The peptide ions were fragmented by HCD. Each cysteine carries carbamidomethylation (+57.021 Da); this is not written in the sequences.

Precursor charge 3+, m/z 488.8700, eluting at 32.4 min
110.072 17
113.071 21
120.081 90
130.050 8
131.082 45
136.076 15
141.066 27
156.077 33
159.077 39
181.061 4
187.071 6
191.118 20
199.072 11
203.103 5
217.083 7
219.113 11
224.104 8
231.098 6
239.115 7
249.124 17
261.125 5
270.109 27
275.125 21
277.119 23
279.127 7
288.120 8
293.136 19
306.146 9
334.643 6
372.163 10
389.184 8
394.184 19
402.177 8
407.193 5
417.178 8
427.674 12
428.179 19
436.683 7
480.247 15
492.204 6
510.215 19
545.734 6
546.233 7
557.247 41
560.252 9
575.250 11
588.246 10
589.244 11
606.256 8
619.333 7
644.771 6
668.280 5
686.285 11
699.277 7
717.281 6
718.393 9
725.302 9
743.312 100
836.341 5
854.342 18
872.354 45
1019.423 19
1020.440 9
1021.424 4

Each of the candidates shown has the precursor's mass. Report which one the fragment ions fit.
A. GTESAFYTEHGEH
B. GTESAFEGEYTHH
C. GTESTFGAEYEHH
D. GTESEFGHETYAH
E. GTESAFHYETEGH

Option B.

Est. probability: 0.90
Assigned peaks:
- 110.07: Imm-H
- 120.08: Imm-F
- 131.08: a2
- 136.08: Imm-Y
- 141.07: b2-H2O
- 156.08: y1
- 159.08: b2
- 187.07: int EG
- 191.12: int AF-CO
- 199.07: int ES-H2O
- 203.10: int TE-CO
- 217.08: int ES
- 219.11: int AF
- 231.10: int TE
- 239.12: int TH
- 249.12: int FE-CO
- 270.11: b3-H2O
- 275.13: y2-H2O
- 277.12: int FE
- 279.13: y4++
- 288.12: b3
- 293.14: y2
- 306.15: int SAF
- 334.64: y5-H2O++
- 372.16: y6++
- 394.18: y3
- 402.18: int YTH
- 427.67: y7-H2O++
- 428.18: b5-H2O
- 436.68: y7++
- 510.22: y8++
- 545.73: y9++
- 546.23: y9++ M+1
- 557.25: y4
- 575.25: b6-H2O
- 589.24: y10++
- 644.77: y11-H2O++
- 668.28: y5-H2O
- 686.29: y5
- 725.30: y6-H2O
- 743.31: y6
- 854.34: y7-H2O
- 872.35: y7
- 1019.42: y8